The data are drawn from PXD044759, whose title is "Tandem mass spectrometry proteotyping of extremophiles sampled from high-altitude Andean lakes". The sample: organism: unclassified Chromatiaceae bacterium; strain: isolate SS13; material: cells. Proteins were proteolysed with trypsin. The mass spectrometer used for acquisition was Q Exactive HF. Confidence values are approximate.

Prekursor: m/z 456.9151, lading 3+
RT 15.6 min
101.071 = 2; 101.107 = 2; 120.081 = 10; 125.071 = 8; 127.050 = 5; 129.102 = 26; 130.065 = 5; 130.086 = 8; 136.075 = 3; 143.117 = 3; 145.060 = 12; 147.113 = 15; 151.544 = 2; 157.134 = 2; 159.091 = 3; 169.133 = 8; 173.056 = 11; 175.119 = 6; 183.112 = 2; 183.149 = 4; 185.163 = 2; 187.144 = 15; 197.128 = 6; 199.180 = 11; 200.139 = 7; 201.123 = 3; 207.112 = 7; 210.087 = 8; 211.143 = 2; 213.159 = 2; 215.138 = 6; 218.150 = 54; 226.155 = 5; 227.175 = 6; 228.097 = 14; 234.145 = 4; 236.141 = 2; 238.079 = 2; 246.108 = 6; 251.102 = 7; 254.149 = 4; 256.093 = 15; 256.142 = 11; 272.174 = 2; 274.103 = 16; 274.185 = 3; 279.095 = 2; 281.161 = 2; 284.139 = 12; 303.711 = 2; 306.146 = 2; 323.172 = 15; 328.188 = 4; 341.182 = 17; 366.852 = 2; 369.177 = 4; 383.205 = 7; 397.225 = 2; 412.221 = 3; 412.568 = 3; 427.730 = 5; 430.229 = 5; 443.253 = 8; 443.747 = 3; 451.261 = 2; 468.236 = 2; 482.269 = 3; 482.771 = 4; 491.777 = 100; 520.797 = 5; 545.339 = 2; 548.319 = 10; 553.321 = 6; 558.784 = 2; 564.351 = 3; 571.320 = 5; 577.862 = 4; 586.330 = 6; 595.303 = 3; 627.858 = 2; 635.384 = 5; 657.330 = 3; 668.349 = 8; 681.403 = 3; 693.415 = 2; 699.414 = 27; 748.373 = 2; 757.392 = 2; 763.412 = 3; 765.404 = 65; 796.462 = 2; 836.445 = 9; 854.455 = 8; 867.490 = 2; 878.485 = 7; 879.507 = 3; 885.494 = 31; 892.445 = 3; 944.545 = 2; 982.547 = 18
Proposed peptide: DGTLPWLRPDAK
How sure: near certain, 99%
Next best: none in contention
PTMs: none | Calculated mass: 1367.7197 Da | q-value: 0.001 | Precursor neutral mass: 1367.723 Da | Order not fixed by the main ion series: D1-G2, P9-D10
Ions assigned:
147.113 → y1
218.150 → y2
430.229 → y4
586.330 → y5
699.414 → y6
885.494 → y7
443.253 → y7 2+
982.547 → y8
491.777 → y8 2+
548.319 → y9 2+
173.056 → b2
274.103 → b3
129.102 → y1-H2O
130.086 → y1-NH3
200.139 → y2-H2O
201.123 → y2-NH3
412.221 → y4-H2O
681.403 → y6-H2O
867.490 → y7-H2O
482.771 → y8-H2O 2+
256.093 → b3-H2O
369.177 → b4-H2O
145.060 → a2
246.108 → a3
183.149 → int. LP-CO
187.144 → int. TL-CO
197.128 → int. TL-H2O
211.143 → int. LP
215.138 → int. TL
256.142 → int. PW-CO
284.139 → int. PW
397.225 → int. LPW
482.269 → int. LRPD
553.321 → int. PWLR
765.404 → int. PWLRPD
101.107 → imm(K)
159.091 → imm(W)